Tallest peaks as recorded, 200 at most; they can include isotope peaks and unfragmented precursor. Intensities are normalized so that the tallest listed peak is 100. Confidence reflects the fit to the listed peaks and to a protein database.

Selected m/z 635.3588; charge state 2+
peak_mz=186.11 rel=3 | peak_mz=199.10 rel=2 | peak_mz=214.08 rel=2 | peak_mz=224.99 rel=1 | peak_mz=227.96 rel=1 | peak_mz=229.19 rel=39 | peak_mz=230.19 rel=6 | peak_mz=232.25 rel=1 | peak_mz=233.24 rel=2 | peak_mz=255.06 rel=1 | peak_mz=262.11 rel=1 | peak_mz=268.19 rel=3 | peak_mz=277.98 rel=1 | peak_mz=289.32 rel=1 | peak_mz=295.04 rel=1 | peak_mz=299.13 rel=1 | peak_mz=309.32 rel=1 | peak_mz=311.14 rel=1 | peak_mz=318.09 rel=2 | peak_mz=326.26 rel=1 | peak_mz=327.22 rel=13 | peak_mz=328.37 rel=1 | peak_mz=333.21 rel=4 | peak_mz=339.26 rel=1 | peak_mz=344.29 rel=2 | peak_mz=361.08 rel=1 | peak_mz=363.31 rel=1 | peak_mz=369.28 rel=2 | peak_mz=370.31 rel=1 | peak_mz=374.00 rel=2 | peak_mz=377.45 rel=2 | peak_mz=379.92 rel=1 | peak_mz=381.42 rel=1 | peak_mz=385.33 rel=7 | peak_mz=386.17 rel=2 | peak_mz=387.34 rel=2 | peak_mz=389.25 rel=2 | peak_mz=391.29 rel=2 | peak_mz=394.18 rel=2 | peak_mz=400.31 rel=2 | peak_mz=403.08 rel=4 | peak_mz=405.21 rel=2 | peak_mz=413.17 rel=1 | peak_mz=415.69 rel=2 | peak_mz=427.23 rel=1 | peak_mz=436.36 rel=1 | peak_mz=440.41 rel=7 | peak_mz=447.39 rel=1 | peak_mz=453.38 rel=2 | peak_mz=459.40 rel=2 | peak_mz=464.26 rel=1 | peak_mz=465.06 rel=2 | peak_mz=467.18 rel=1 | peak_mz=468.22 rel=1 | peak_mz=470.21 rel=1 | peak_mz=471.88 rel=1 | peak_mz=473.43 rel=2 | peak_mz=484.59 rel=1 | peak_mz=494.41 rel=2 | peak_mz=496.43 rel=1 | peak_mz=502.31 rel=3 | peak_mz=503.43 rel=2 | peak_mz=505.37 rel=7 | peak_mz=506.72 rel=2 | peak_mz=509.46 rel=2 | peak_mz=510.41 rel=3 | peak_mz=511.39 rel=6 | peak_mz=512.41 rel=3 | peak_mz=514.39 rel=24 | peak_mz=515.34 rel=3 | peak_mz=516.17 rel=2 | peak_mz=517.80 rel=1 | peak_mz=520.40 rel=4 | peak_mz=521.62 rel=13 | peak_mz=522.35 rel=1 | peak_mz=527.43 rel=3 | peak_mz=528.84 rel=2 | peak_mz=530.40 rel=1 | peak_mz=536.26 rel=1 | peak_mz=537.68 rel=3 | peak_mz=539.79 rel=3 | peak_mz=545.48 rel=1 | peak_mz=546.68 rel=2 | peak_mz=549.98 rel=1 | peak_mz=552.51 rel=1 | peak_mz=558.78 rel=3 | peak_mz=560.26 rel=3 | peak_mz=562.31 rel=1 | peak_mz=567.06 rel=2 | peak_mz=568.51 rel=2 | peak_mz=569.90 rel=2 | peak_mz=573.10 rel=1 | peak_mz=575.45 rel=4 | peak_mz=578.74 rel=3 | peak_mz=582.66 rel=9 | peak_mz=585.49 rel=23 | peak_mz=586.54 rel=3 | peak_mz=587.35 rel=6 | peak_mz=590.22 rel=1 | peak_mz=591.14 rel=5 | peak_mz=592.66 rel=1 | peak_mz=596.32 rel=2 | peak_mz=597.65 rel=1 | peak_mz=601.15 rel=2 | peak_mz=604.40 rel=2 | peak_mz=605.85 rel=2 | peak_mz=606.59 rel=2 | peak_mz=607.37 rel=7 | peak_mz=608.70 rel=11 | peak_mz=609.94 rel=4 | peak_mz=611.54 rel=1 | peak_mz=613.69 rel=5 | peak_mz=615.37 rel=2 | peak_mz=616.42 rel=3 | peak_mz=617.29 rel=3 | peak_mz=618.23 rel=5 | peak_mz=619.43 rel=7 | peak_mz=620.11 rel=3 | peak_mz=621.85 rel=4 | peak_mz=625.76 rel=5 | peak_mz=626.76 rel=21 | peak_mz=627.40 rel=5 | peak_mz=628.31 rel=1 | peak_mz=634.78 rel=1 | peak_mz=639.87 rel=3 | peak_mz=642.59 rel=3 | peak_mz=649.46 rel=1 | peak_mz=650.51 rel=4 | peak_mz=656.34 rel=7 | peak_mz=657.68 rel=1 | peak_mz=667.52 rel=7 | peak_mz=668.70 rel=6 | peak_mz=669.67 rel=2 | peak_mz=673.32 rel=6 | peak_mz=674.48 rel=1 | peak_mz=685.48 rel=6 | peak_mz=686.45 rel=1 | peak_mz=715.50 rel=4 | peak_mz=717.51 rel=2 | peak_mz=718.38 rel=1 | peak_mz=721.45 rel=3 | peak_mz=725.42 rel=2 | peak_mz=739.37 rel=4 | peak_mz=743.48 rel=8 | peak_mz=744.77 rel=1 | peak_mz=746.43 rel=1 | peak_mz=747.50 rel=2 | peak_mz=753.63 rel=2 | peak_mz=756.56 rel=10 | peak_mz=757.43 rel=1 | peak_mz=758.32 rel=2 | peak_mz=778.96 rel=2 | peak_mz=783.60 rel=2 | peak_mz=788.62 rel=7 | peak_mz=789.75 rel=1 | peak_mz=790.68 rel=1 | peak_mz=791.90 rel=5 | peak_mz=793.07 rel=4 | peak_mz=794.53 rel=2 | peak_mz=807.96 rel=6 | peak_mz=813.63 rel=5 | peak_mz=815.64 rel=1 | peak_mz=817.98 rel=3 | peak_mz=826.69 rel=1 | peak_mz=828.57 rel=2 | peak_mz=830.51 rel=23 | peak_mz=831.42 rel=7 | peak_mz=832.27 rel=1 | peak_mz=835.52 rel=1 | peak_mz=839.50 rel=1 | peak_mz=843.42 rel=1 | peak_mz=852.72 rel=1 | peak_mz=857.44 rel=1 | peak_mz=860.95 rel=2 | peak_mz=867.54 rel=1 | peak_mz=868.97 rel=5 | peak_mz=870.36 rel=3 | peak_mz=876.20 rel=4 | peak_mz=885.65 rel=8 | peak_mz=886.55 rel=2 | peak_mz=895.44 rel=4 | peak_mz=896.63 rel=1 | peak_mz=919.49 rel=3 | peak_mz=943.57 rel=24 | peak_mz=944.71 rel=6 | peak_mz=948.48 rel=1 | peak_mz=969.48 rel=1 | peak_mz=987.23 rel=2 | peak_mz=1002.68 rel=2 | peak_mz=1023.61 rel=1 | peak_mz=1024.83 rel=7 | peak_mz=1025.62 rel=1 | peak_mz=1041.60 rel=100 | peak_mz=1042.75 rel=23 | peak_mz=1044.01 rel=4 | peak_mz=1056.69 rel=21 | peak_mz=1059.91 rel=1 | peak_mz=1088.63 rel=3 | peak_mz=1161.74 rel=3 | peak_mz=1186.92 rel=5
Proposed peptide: NVIISSAAERPL - 0.99
Calculated mass: 1268.7089 Da | Mass error: -4.6 ppm | Protein match: Ribonuclease P protein subunit p30 (RPP30, P78346) | Residues the ladder does not order: N1-V2, S6-A7, P11-L12
Peak labels:
1041.60  b10
229.19  y2
943.57  y9
514.39  y4
585.49  y5
830.51  y8
1042.75  b10 M+1
1056.69  y10
626.76  parent-H2O++
327.22  b3
521.62  b10++
756.56  b8
743.48  y7
885.65  b9
667.52  b7-H2O
831.42  y8 M+1
440.41  b4
385.33  y3
944.71  y9 M+1
685.48  b7
510.41  b5-NH3
186.11  a2
527.43  b5
586.54  y5 M+1
515.34  y4 M+1
386.17  y3 M+1
886.55  b9 M+1
686.45  b7 M+1
757.43  b8 M+1

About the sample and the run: Species: Homo sapiens. Digestion enzyme: trypsin. Fragmentation: CID; instrument: LTQ Orbitrap Velos. Expect fragment mass errors of up to 0.5 m/z.